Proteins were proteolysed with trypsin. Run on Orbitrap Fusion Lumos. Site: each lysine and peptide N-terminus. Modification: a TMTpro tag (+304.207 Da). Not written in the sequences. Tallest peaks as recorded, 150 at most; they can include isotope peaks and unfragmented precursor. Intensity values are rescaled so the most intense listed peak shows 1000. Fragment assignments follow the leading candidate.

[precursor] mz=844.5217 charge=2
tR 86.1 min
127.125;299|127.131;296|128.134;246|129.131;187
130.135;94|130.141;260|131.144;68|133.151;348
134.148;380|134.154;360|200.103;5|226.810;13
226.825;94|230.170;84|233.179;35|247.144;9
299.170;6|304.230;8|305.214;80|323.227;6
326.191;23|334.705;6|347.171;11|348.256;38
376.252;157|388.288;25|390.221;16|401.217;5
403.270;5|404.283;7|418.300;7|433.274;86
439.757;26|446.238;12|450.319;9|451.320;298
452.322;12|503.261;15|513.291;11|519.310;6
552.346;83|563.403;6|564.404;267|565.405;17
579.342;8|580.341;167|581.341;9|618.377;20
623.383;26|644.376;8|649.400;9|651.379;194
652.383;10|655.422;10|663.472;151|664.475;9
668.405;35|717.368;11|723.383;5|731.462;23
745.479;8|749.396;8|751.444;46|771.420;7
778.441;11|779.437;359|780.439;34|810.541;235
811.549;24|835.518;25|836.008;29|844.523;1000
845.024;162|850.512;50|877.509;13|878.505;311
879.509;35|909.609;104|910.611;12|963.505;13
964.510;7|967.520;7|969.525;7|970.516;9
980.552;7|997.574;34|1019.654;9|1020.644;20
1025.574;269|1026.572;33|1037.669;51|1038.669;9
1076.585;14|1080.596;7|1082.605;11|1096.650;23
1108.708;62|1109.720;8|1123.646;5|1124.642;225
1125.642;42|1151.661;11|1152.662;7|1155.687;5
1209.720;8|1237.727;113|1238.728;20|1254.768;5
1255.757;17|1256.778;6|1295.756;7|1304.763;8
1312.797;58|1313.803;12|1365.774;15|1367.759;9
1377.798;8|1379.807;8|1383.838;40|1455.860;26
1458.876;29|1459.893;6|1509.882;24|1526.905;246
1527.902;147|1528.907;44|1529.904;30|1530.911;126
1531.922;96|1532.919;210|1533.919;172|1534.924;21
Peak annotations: y1 +K (451.320); y2 +L (564.404); y3 +V (663.472); y4 +F (810.541); y5 +V (909.609); y6 +Q (1037.669); y7 +A (1108.708); y9 +GF (1312.797); b1 +A (376.252); b2 +G (433.274); b3 +F (580.341); b4 +A (651.379); b5 +Q (779.437); b6 +V (878.505); b7 +F (1025.574); b8 +V (1124.642); b9 +L (1237.727); y6-NH3 (1020.644); a1 (348.256); a3 (552.346); a4 (623.383); a5 (751.444); a6 (850.512); a7 (997.574); a8 (1096.650); p-H2O²⁺ (835.518); p-NH3²⁺ (836.008); p²⁺ (844.523); int AQ (200.103); int VF (247.144); int AQV (299.170); int FAQ (347.171); int FAQV (446.238); intact tag (305.214); tag reporter (127.125); tag reporter (127.131); tag reporter (128.134); tag reporter (129.131); tag reporter (130.135); tag reporter (130.141); tag reporter (131.144); tag reporter (133.151); tag reporter (134.148); tag reporter (134.154); y1 13C (452.322); y2 13C (565.405); b3 13C (581.341); b4 13C (652.383); y3 13C (664.475); b5 13C (780.439); y4 13C (811.549); p²⁺ 13C (845.024); b6 13C (879.509); y5 13C (910.611); b7 13C (1026.572); y6 13C (1038.669); y7 13C (1109.720); b8 13C (1125.642); b9 13C (1238.728); y9 13C (1313.803)
Likeliest peptide: AGFAQVFVLK
Reliability: 99%
Molecular formula: C69[13C]14H132N14[15N]4O18; Monoisotopic mass: 1687.0318 Da; Precursor mass error: -1.8 ppm; Matched intensity: 79%; Order taken from the database: none